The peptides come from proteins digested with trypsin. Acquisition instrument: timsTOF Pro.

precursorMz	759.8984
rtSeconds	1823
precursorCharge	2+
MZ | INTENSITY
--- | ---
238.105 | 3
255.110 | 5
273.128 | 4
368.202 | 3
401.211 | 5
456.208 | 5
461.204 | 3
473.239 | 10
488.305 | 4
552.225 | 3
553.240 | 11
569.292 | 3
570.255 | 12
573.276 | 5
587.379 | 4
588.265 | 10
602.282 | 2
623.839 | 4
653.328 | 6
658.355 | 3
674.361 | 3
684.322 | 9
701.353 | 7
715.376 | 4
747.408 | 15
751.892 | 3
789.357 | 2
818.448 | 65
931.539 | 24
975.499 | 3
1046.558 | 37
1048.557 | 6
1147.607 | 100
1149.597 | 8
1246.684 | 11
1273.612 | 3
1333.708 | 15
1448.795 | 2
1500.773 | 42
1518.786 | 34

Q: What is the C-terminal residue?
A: That is lysine (K).

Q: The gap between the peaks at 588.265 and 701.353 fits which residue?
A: That is a gap of 113.088, so it matches leucine or isoleucine (L/I) (residue mass 113.084).

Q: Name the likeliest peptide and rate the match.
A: ANSVTDIAC(+57.02)VELVK
ID confidence: secure

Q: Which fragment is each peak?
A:
255.11: b3-H2O
401.21: y7-NH3++
456.21: b5-NH3
473.24: b5
488.31: y4
570.26: b6-H2O
587.38: y5
588.27: b6
623.84: y11++
658.36: y12-H2O++
684.32: b7-NH3
701.35: b7
715.38: y13-H2O++
747.41: y6
818.45: y7
931.54: y8
1046.56: y9
1147.61: y10
1246.68: y11
1273.61: b12
1333.71: y12
1518.79: p

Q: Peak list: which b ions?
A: b5, b6, b7 and b12.

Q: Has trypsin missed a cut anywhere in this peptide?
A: No, none.

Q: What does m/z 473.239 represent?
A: m/z: 473.239 | Ion: b5 | Description: the first 5 residues (ANSVT), charge 1+

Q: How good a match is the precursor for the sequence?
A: Theory gives m/z 759.8952; the error is then +4.1 ppm.